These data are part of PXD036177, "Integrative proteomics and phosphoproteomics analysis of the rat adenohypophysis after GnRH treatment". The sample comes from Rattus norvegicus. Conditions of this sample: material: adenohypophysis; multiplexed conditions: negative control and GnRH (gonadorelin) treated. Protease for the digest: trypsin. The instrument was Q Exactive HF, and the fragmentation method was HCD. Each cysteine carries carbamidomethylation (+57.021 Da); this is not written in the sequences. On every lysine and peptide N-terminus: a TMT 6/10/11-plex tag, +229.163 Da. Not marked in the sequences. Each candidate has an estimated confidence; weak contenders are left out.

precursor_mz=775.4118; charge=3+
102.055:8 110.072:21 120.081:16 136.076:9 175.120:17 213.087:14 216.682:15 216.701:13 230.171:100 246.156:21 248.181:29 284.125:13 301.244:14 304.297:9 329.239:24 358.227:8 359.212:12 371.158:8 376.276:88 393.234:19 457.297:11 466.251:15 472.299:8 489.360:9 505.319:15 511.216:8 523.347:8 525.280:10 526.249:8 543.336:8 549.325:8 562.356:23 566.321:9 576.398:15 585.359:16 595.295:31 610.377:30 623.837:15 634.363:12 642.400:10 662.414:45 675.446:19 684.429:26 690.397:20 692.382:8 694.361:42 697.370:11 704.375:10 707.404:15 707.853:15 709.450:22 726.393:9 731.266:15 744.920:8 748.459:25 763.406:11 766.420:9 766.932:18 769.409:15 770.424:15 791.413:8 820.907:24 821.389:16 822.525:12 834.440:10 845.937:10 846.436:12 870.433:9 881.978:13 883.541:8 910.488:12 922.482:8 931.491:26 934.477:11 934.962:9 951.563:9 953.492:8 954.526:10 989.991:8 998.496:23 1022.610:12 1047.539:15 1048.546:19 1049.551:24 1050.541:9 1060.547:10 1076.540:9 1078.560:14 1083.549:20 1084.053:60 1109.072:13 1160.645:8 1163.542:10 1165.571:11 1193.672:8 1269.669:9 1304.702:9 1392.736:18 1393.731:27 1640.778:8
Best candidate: VQQVPENISFPAEEEK with a sodium ion in place of a proton (+21.982 Da); the site is not settled
ID confidence: 0.90
From protein: Isoleucine--tRNA ligase, cytoplasmic (Iars1, F1LS86) | Location: 2-17 | Species: Rattus norvegicus
Peak assignments:
376.276 → y1
505.319 → y2
634.363 → y3
763.406 → y4
834.440 → y5
931.491 → y6
466.251 → y6++
1078.560 → y7
1392.736 → y10
1640.778 → y12
820.907 → y12++
870.433 → y13++
934.477 → y14++
998.496 → y15++
329.239 → b1
457.297 → b2
585.359 → b3
684.429 → b4
1393.731 → b10
1060.547 → y7-H2O
989.991 → y15-NH3++
301.244 → a1
769.409 → precursor-H2O+++
102.055 → immonium E
120.081 → immonium F
230.171 → cleaved tag